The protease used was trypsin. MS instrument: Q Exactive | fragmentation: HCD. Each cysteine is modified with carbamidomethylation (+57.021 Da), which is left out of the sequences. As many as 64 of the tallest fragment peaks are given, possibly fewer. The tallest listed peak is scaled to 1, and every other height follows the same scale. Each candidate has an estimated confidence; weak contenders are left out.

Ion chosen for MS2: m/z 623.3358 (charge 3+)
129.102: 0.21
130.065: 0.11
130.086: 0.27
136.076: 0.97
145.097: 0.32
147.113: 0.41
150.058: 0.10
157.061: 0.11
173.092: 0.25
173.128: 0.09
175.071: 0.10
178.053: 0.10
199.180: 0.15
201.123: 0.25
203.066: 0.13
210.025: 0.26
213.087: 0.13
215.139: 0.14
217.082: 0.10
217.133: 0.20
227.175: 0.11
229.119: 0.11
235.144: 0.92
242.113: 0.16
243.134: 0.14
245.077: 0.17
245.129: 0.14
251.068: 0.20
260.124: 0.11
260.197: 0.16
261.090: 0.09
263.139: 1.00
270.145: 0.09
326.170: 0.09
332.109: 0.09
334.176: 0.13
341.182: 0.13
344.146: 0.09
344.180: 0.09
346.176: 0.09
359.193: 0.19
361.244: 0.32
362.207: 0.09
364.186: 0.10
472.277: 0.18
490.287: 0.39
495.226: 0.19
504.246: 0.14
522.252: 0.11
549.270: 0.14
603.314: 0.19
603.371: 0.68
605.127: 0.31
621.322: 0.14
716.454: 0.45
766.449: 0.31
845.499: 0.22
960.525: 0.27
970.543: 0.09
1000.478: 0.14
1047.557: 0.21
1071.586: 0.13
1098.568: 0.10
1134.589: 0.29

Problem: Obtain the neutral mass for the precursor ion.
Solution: The neutral mass is 1866.986 Da, from (m/z − 1.00728) × 3.

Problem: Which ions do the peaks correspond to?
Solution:
y1 147.113
y2 260.197
y3 361.244
y4 490.287
y5 603.371
y6 716.454
y7 845.499
y8 960.525
y9 1047.557
y10 1134.589
b2 263.139
b3 362.207
b6 621.322
y1-H2O 129.102
y1-NH3 130.086
y4-H2O 472.277
b2-H2O 245.129
b6-H2O 603.314
a2 235.144
int. SS-H2O 157.061
int. VT-CO 173.128
int. SS 175.071
int. LL-CO 199.180
int. VT 201.123
int. SD 203.066
int. TI 215.139
int. DE-CO 217.082
int. LL 227.175
int. TSA-H2O 242.113
int. EL 243.134
int. DE 245.077
int. TSA 260.124
int. LET-H2O 326.170
int. SDE 332.109
int. LET 344.180
int. YVT-H2O 346.176
int. VTSA 359.193
int. YVT 364.186
Imm-Y 136.076

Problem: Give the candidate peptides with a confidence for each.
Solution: VYVTSALSSDELLETIK (confidence 99%)